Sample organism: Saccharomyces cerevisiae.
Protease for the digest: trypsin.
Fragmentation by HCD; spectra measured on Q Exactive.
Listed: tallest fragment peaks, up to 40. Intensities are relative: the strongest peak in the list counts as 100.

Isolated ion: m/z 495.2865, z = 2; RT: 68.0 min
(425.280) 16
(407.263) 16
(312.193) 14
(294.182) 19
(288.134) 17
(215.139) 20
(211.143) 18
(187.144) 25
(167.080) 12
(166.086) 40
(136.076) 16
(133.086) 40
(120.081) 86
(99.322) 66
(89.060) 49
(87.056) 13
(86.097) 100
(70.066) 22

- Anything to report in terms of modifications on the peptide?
  No, none.

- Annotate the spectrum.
  166.09 = y1, 215.14 = b2, 312.19 = b3, 425.28 = b4, 294.18 = b3-H2O, 407.26 = b4-H2O, 187.14 = a2, 211.14 = internal PI, 70.07 = imm P, 86.10 = imm L/I, 87.06 = imm N, 120.08 = imm F

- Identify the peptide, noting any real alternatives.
  1) LTPITIANF	0.98

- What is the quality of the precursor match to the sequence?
  The computed m/z is 495.2869; the error is therefore -0.9 ppm.

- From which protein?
  Translation machinery-associated protein 46 (TMA46, Q12000), residues 238 to 246.

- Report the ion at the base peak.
  The signal at m/z 86.097 corresponds to imm L/I, namely the immonium ion of leucine or isoleucine.